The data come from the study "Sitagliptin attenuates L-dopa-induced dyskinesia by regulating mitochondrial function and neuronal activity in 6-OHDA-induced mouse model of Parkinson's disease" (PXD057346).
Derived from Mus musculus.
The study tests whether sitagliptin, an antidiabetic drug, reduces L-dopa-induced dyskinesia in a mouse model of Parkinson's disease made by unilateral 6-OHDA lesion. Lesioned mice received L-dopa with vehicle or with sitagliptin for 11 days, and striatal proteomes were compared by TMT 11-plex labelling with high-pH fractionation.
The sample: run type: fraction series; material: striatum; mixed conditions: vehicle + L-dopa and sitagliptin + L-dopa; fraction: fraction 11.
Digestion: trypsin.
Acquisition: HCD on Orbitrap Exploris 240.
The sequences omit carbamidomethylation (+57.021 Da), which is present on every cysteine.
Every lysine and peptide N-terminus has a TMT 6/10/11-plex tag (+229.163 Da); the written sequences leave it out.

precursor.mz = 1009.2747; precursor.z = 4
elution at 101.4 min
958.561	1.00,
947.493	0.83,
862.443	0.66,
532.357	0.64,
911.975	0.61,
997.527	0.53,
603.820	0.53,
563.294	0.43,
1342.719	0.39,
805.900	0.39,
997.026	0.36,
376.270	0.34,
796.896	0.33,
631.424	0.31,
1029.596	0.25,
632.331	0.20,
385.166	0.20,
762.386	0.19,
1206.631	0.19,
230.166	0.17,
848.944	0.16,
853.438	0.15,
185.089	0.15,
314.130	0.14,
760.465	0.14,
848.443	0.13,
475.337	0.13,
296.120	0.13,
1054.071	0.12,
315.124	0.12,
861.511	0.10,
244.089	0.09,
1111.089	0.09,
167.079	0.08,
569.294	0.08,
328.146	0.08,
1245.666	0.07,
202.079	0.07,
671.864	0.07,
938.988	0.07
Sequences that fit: {"AFN[Deamidated]NKGDGPYSLVAVINSAQDAPSEAPTEVGVK": 0.95}
Mods: deamidation on N3
Formula: C170[13C]12H288N41[15N]3O58
Precursor error: -13.8 ppm
Backbone bonds with an ion: 19 of 32
From protein: Contactin-1 (Cntn1, P12960)
Neutral mass: 4033.070 Da
Residues the ladder does not order: A1-N3, N4-D7, P9-Y10, I16-A22, S24-E25
Fragment ions: 167.079 = internal PS-H2O, 185.089 = internal PS, 202.079 = internal NS, 230.166 = whole tag, 244.089 = internal QD, 296.120 = internal PSE-H2O, 314.130 = internal PSE, 315.124 = internal AQD, 328.146 = internal PTE, 376.270 = y_1, 385.166 = internal APSE, 475.337 = y_2, 532.357 = y_3, 563.294 = b_3, 603.820 = b_7++, 631.424 = y_4, 632.331 = b_8++, 671.864 = y_11++, 760.465 = y_5, 762.386 = b_10++, 796.896 = b_11-H2O++, 805.900 = b_11++, 853.438 = b_12-H2O++, 861.511 = y_6, 862.443 = b_12++, 911.975 = b_13++, 938.988 = b_14-NH3++, 947.493 = b_14++, 958.561 = y_7, 997.026 = b_15++, 997.527 = b_15++ 13C, 1029.596 = y_8, 1206.631 = b_7, 1245.666 = y_10, 1342.719 = y_11